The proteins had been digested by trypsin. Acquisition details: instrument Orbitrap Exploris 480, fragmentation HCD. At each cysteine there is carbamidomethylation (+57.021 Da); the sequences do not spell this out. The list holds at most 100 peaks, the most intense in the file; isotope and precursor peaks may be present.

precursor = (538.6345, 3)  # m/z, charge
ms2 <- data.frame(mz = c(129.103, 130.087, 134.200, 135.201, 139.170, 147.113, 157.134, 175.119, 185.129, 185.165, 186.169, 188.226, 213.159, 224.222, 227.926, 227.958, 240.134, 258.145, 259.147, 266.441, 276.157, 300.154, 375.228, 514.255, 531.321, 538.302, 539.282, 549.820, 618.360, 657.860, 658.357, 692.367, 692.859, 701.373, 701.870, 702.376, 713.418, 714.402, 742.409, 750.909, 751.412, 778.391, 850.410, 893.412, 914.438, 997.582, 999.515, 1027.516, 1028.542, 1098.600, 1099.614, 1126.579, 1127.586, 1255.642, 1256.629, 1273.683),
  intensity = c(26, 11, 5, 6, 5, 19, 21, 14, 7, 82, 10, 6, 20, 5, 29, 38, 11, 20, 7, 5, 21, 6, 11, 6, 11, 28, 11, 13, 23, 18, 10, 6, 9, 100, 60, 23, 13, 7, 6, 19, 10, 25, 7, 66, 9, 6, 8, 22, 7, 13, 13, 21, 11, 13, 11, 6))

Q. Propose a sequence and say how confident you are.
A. LVSSETQRPQLVEK (99%)

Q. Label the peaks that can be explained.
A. 701.373 y12++ | 185.165 a2 | 701.870 y12++ isotope | 129.103 y1-H2O | 702.376 y12++ 2nd isotope | 1126.579 b10 | 276.157 y2 | 258.145 y2-H2O | 213.159 b2 | 147.113 y1 | 750.909 y13++ | 657.860 y11++ | 713.418 y6 | 549.820 y9++ | 1098.600 a10 | 1127.586 b10 isotope | 130.087 y1-NH3 | 375.228 y3 | 658.357 y11++ isotope | 186.169 a2 isotope | 751.412 y13++ isotope | 692.859 y12-NH3++ | 259.147 y2-H2O isotope | 692.367 y12-H2O++ | 997.582 y8